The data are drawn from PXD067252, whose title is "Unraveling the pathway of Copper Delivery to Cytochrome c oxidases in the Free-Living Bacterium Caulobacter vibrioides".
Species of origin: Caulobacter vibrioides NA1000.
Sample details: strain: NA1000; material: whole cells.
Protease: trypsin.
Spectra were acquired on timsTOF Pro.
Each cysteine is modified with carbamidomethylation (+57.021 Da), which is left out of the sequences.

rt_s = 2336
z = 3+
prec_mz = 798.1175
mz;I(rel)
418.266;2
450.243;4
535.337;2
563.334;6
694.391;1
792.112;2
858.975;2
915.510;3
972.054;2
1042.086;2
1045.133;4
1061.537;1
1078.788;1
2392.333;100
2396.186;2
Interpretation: AAGIHLIMATQRPSVDVITGTIK (tentative)
Observed mass: 2391.331 Da
Assignments: 418.27 y4, 450.24 b5, 535.34 a6, 563.33 b6, 792.11 p-H2O³⁺, 858.98 y16²⁺, 915.51 y17²⁺, 972.05 y18²⁺, 2392.33 p